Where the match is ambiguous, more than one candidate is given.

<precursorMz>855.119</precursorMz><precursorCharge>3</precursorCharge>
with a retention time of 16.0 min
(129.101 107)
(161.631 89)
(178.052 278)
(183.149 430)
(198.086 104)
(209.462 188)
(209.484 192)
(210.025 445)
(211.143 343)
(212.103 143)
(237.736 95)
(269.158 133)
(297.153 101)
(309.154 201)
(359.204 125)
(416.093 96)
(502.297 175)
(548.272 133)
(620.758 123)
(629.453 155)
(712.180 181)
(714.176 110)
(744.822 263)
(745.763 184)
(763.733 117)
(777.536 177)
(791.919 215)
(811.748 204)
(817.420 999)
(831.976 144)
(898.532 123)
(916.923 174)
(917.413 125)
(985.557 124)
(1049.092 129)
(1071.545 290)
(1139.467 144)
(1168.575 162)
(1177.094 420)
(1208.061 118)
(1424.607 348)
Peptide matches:
#1 IPPNPSVHTHQQQNSPVTVIQNK | 60%
Marked peaks: 129.101: y_1-H2O, 183.149: a_2, 211.143: b_2, 309.154: PPN internal, 502.297: y_4, 817.420: y_22+++, 898.532: y_8, 985.557: y_9, 1071.545: y_19++, 1168.575: y_21-NH3++, 1177.094: y_21++

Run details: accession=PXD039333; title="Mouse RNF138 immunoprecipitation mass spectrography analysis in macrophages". Sample origin: Mus musculus. Sample conditions: strain: RAW264.7; material: macrophage cells; extract: co-immunoprecipitate, in-gel tryptic digest. For digestion, trypsin was used. MS/MS on Q Exactive HF, fragmentation by HCD.